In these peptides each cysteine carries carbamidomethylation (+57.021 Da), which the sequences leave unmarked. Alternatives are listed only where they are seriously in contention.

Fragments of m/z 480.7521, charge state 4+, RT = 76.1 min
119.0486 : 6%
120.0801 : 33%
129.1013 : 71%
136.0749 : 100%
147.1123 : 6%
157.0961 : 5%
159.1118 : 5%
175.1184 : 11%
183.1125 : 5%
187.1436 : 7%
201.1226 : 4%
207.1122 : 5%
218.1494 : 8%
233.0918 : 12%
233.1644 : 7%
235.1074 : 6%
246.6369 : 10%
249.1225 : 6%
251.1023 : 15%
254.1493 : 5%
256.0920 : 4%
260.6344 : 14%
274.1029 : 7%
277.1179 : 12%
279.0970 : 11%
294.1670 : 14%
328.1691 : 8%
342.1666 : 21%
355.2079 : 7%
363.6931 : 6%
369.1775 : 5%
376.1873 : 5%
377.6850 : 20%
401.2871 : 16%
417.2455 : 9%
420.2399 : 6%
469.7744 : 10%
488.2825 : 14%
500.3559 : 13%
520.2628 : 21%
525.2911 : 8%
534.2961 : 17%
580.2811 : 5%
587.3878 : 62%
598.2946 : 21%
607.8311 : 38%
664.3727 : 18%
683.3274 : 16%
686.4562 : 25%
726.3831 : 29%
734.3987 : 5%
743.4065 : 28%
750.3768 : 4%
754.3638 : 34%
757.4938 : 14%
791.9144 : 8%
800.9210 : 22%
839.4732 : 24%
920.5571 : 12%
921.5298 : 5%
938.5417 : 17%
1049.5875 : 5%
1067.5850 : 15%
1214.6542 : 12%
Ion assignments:
y1: 147.1123
y2: 218.1494
y3: 355.2079
y5: 598.2946
y6: 726.3831
y7: 839.4732
y7^2: 420.2399
y8: 938.5417
y8^2: 469.7744
y9: 1067.5850
y9^2: 534.2961
y10: 1214.6542
y10^2: 607.8311
y11^2: 664.3727
y13^2: 743.4065
y14^2: 800.9210
b2: 157.0961
y2-NH3: 201.1226
y5-H2O: 580.2811
y9-H2O^2: 525.2911
y13-H2O^2: 734.3987
y14-H2O^2: 791.9144
a2: 129.1013
int. FE-CO: 249.1225
int. YD-CO: 251.1023
int. DGT-H2O: 256.0920
int. DGT: 274.1029
int. FE: 277.1179
int. YD: 279.0970
int. FEV: 376.1873
F immonium: 120.0801
Y immonium: 136.0749
Shortlist:
  GVYDGTLFEVLKNEHAK (confidence 0.99)
Calculated monoisotopic mass: 1918.9789 Da
Precursor error: +0.2 ppm
Share of listed intensity explained: 58%
Bond coverage: 13 of 16
From protein: Peroxygenase 4 (KIW84_061259, A0A9D4W514)
Residues: 203-219
Organism: Pisum sativum
Measured neutral mass: 1918.979 Da

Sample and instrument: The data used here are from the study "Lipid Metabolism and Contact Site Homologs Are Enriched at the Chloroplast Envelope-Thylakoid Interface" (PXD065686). Species: Lathyrus oleraceus. Protease: trypsin. Run on Orbitrap Eclipse.